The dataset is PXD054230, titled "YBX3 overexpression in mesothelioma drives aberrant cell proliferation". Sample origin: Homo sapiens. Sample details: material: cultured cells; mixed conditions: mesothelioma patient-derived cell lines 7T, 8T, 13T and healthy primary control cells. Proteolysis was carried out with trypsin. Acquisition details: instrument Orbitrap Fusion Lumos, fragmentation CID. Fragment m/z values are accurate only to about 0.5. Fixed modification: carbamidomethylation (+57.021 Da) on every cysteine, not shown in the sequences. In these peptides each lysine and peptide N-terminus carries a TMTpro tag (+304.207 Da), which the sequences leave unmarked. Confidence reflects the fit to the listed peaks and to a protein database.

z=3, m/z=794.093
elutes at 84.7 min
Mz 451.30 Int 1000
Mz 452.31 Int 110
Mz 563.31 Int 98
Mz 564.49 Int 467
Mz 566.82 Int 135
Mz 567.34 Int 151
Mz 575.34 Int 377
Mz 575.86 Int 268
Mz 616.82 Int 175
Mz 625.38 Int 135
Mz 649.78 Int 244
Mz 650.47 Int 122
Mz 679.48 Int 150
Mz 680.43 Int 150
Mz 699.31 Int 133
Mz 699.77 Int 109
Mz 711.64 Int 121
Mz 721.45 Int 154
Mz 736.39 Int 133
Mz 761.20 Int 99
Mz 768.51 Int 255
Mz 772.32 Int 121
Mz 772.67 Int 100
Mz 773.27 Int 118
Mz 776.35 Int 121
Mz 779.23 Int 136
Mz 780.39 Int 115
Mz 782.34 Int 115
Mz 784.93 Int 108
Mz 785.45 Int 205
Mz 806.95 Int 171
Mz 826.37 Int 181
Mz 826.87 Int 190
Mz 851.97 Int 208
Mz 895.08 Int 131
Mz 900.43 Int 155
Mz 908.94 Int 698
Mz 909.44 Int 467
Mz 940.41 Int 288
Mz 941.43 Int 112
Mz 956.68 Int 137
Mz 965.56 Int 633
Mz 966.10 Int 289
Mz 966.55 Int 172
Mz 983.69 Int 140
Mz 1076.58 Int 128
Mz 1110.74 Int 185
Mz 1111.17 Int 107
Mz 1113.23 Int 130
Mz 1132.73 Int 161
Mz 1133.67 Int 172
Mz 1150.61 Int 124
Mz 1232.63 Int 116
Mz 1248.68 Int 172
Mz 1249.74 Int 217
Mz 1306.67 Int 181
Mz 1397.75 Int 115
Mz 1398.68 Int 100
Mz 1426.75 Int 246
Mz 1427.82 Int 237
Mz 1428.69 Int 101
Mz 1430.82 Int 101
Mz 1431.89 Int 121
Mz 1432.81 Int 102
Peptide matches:
- TTCLCPNFVNTGFIK | 99%
Chemical formula: C94[13C]14H172N22[15N]4O29S2; Theoretical neutral mass: 2379.2576 Da; Intensity explained: 38%; Organism: Homo sapiens; Neutral mass: 2379.257 Da
Interpreted peaks: y1 at 451.30, y1 iso1 at 452.31, y2 at 564.49, b8++ at 649.78, b9++ at 699.31, y3 at 711.64, y4 at 768.51, b11++ at 806.95, b13++ at 908.94, b5 at 940.41, b5 iso1 at 941.43, b14-H2O++ at 956.68, b14++ at 965.56, y6 at 983.69, b9 at 1397.75, b9 iso1 at 1398.68